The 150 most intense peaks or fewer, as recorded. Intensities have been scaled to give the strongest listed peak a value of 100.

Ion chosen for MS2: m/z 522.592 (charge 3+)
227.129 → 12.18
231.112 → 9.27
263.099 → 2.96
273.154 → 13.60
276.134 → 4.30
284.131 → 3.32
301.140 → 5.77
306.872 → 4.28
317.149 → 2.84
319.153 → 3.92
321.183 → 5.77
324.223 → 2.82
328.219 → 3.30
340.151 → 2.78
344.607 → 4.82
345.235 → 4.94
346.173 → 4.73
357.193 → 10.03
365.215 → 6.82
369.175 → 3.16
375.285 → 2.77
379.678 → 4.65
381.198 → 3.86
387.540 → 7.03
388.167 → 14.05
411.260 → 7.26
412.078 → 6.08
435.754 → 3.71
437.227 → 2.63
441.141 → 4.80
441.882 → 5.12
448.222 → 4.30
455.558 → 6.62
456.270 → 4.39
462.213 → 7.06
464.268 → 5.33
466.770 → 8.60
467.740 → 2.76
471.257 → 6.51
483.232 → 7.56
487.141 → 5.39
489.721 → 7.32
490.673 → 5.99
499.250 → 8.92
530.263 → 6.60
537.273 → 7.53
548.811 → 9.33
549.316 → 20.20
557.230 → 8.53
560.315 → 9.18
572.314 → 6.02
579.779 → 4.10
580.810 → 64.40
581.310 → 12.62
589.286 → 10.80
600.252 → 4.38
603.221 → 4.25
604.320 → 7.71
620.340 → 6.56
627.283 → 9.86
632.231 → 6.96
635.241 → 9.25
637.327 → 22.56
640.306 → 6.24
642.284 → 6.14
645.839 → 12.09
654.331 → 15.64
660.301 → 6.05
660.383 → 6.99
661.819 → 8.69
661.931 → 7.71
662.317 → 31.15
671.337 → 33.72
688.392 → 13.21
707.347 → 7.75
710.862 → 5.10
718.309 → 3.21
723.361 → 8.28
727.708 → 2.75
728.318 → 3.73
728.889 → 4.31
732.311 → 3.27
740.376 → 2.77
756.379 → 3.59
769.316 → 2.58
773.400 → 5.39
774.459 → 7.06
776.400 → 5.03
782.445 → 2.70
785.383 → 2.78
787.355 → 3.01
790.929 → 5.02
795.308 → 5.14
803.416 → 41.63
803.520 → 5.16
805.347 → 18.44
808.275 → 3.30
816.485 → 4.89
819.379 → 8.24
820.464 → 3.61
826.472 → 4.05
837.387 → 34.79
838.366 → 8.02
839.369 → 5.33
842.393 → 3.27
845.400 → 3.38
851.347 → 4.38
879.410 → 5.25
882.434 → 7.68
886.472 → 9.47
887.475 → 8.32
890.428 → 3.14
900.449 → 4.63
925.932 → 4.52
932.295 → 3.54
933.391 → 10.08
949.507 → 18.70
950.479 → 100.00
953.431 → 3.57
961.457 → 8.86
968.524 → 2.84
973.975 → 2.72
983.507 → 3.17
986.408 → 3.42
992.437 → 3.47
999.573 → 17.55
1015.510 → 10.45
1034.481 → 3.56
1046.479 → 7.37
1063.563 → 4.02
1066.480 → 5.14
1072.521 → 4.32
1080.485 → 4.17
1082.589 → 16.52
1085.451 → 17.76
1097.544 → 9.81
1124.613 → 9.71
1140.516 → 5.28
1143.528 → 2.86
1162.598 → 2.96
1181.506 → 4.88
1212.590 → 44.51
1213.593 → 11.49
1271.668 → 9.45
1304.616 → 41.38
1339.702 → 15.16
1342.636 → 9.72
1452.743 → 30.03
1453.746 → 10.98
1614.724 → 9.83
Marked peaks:
  537.273 y4
  723.361 y5 +W
  837.387 y6 +N
  950.479 y7 +L
  1063.563 y8 +L
  580.810 y9++ +P
  387.540 y9+++
  1304.616 b10
  773.400 y6-CH4SO
  819.379 y6-H2O
  548.811 y9-CH4SO++
  1271.668 y10-H2O
  581.310 y9++ 13C
Peptide matches:
  EFEPLLNWM[Oxidation]KDK | firm, 99%
Modifications: oxidation on M9
Calculated monoisotopic mass: 1564.7596 Da
Share of listed intensity explained: 23%
Bond coverage: 7 of 11
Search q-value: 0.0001
Organism: Homo sapiens
Neutral mass: 1564.754 Da
Stretches of unproven order: E1-E3, M9-K10, D11-K12

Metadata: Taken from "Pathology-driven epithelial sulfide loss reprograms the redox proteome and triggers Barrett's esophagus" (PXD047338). The sample was prepared from Homo sapiens. Recorded for this sample: material: esophageal biopsy. The peptides come from proteins digested with trypsin. The mass spectrometer used for acquisition was timsTOF Pro 2.